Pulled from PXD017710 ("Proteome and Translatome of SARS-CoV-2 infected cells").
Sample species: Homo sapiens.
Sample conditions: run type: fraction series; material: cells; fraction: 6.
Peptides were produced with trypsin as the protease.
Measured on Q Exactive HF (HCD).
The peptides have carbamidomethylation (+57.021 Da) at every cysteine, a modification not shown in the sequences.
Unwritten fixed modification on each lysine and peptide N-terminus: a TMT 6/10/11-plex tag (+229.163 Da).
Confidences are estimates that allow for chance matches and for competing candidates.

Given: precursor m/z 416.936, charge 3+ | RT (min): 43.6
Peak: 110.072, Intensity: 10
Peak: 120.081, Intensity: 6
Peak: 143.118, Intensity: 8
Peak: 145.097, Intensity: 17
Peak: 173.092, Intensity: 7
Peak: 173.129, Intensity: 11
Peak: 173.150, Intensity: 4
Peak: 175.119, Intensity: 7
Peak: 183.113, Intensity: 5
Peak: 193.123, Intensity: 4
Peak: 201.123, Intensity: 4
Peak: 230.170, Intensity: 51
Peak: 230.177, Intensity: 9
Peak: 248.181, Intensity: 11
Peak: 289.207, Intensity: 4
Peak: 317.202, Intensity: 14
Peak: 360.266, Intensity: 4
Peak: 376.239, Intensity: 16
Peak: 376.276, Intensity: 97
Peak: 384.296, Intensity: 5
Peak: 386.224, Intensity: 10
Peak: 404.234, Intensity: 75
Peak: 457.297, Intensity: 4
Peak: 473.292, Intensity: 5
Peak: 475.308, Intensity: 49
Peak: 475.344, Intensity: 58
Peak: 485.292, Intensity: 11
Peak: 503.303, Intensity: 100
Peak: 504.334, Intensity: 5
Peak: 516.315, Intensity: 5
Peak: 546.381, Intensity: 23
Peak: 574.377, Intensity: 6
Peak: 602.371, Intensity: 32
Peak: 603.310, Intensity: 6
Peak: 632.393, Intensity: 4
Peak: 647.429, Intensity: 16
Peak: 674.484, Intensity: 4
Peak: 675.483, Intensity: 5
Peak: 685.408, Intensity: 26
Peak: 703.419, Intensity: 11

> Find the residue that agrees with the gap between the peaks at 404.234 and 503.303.
Observed 99.069, residue mass 99.068, matched to valine (V).

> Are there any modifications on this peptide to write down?
Negative.

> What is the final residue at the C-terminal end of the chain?
It is lysine (K).

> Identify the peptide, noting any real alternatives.
SSVVTAVK
Probability correct: 99%
Other contenders: none close

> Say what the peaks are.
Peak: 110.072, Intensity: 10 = unknown
Peak: 120.081, Intensity: 6 = unknown
Peak: 143.118, Intensity: 8 = unknown
Peak: 145.097, Intensity: 17 = int(TA-CO)
Peak: 173.092, Intensity: 7 = int(TA)
Peak: 173.129, Intensity: 11 = int(VT-CO)
Peak: 173.150, Intensity: 4 = unknown
Peak: 175.119, Intensity: 7 = unknown
Peak: 183.113, Intensity: 5 = int(VT-H2O)
Peak: 193.123, Intensity: 4 = unknown
Peak: 201.123, Intensity: 4 = int(VT)
Peak: 230.170, Intensity: 51 = tag ion
Peak: 230.177, Intensity: 9 = unknown
Peak: 248.181, Intensity: 11 = unknown
Peak: 289.207, Intensity: 4 = a1+
Peak: 317.202, Intensity: 14 = b1+
Peak: 360.266, Intensity: 4 = unknown
Peak: 376.239, Intensity: 16 = a2+
Peak: 376.276, Intensity: 97 = y1+
Peak: 384.296, Intensity: 5 = unknown
Peak: 386.224, Intensity: 10 = b2-H2O+
Peak: 404.234, Intensity: 75 = b2+
Peak: 457.297, Intensity: 4 = unknown
Peak: 473.292, Intensity: 5 = unknown
Peak: 475.308, Intensity: 49 = a3+
Peak: 475.344, Intensity: 58 = y2+
Peak: 485.292, Intensity: 11 = b3-H2O+
Peak: 503.303, Intensity: 100 = b3+
Peak: 504.334, Intensity: 5 = unknown
Peak: 516.315, Intensity: 5 = unknown
Peak: 546.381, Intensity: 23 = y3+
Peak: 574.377, Intensity: 6 = a4+
Peak: 602.371, Intensity: 32 = b4+
Peak: 603.310, Intensity: 6 = unknown
Peak: 632.393, Intensity: 4 = unknown
Peak: 647.429, Intensity: 16 = y4+
Peak: 674.484, Intensity: 4 = unknown
Peak: 675.483, Intensity: 5 = unknown
Peak: 685.408, Intensity: 26 = b5-H2O+
Peak: 703.419, Intensity: 11 = b5+

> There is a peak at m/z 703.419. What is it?
The ion at m/z 703.419 is b5+, corresponding to the first 5 residues (SSVVT), charge 1+.